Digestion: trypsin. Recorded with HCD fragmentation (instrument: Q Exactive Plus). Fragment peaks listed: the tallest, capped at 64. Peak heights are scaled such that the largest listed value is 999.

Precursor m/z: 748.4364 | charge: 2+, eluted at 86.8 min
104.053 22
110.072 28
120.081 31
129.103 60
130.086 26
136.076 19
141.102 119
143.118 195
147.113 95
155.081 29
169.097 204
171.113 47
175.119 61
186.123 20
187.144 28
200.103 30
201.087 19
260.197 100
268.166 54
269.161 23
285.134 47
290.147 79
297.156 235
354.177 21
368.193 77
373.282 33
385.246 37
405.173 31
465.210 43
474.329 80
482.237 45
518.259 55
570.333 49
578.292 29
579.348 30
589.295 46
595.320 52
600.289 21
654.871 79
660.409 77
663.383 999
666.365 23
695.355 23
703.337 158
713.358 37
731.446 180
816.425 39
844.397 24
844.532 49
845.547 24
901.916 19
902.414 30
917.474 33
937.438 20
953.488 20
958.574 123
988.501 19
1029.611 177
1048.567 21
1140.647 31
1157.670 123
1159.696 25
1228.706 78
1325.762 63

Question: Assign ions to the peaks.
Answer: y1-H2O = 129.103, y1-NH3 = 130.086, internal-PA-CO = 141.102, a2 = 143.118, y1 = 147.113, internal-PA = 169.097, b2 = 171.113, internal-AQ = 200.103, y2 = 260.197, b3 = 268.166, internal-PAQ = 297.156, internal-PAQA = 368.193, y3 = 373.282, y4 = 474.329, internal-PAQAN = 482.237, y10-H2O 2+ = 570.333, internal-PAQANI = 595.320, y12-NH3 2+ = 654.871, y5 = 660.409, y12 2+ = 663.383, y6 = 731.446, y7 = 844.532, y8 = 958.574, y9 = 1029.611, y10-NH3 = 1140.647, y10 = 1157.670, y11 = 1228.706, y12 = 1325.762

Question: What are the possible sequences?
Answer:
- GIPAQANIAWTILK [secure]

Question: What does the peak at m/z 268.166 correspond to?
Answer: The peak at m/z 268.166 is b3: the first 3 residues (GIP), charge 1+.

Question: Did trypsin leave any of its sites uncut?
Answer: No, none.

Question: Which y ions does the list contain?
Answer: y1, y2, y3, y4, y5, y6, y7, y8, y9, y10, y11 and y12.

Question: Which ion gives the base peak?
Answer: Identity of m/z 663.383: y12 2+ - the last 12 residues (PAQANIAWTILK), charge 2+.